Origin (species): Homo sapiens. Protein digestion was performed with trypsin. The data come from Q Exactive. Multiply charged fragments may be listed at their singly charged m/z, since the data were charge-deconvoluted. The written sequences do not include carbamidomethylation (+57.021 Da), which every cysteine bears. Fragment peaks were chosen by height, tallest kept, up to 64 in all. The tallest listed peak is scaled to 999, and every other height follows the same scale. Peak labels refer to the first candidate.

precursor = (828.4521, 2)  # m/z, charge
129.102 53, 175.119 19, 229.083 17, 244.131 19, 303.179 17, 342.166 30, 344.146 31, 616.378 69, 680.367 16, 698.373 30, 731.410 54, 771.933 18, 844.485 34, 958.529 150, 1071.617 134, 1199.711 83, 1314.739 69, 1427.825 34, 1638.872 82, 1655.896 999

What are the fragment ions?
1655.896 p, 958.529 y8, 1071.617 y9, 1199.711 y10, 616.378 y5, 1314.739 y11, 731.410 y6, 1427.825 y12, 844.485 y7, 344.146 int(DLD), 342.166 b3, 698.373 b6, 175.119 y1, 771.933 y13 2+, 229.083 b2, 303.179 y2, 680.367 b6-H2O

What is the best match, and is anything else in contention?
(ac)-ADLDKLNIDSIIQR - high, 99%

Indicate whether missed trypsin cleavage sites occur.
The number of missed sites is 1: after K5.